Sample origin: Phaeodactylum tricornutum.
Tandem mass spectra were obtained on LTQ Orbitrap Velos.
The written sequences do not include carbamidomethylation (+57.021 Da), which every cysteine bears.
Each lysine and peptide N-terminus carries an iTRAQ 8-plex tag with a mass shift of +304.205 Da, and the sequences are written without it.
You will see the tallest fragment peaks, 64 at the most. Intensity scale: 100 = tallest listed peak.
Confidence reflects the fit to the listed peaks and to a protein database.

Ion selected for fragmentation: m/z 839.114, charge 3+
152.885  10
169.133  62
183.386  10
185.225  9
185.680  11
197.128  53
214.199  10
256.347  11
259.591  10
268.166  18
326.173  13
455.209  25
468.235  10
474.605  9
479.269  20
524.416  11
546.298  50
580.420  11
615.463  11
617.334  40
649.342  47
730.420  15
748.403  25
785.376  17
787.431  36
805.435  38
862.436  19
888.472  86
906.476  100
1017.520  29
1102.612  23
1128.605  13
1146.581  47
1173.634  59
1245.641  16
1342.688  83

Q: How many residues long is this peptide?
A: 24 amino acid residues.

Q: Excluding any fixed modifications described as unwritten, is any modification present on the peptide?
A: Nope.

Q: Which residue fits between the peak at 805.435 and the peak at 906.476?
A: For a gap of 101.041, the match is threonine (T), with residue mass 101.048.

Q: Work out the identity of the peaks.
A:
* 546.298 = y6
* 617.334 = y7 +A
* 730.420 = y8 +L
* 787.431 = y9 +G
* 888.472 = y10 +T
* 1017.520 = y11 +E
* 1146.581 = y12 +E
* 1245.641 = y13 +V
* 1342.688 = y14 +P
* 649.342 = b4
* 748.403 = b5 +V
* 805.435 = b6 +G
* 906.476 = b7 +T
* 1102.612 = b9 +PV
* 1173.634 = b10 +A
* 169.133 = PV-28 internal
* 197.128 = PV internal
* 268.166 = PVA internal
* 326.173 = PVE internal
* 455.209 = PVEE internal

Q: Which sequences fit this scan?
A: TAGDVGTPVAPVEETGLAGSGGRL
Confidence in the match: 0.99
Next best: none in contention